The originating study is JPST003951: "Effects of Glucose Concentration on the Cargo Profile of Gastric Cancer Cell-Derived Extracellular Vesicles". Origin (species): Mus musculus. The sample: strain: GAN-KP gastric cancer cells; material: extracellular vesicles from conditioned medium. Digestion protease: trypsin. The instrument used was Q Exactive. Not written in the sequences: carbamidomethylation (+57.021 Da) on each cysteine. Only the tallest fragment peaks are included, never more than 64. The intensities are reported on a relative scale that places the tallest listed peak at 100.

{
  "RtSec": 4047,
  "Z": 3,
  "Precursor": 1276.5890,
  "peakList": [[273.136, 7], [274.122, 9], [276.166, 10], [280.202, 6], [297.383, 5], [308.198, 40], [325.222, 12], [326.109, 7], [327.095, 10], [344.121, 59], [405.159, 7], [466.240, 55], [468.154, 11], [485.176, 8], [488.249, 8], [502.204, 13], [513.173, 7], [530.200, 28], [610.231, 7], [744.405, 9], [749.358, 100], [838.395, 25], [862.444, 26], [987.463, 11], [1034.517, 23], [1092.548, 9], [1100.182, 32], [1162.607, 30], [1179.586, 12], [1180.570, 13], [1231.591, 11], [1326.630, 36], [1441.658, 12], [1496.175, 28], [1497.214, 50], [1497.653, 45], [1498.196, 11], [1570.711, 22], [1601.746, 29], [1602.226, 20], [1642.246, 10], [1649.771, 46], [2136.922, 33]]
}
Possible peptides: {"DNNWPPLPSWCPVKPCFYQDFSTEIPADYQR": "highly likely, 90%"}
PTMs: only the fixed ones; Elemental formula: C175H243N43O51S2; Precursor mass error: +7.0 ppm; Share of listed intensity explained: 55%; Bond coverage: 9 of 30; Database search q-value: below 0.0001; Observed mass: 3826.745 Da; Order not fixed by the main ion series: D1-N3, P5-L7, P8-K14, P15-Q19, F21-E24, P26-D28, Y29-R31
Marked peaks:
- y3, 466.240
- y6, 749.358
- y7, 862.444
- y11, 1326.630
- y12, 1441.658
- y17, 2136.922
- y24++, 1496.175
- y27++, 1649.771
- b3, 344.121
- b4, 530.200
- b3-H2O, 326.109
- b3-NH3, 327.095
- b4-NH3, 513.173
- b5-NH3, 610.231
- a4, 502.204
- int PPL, 308.198
- int PVK, 325.222
- int PCF, 405.159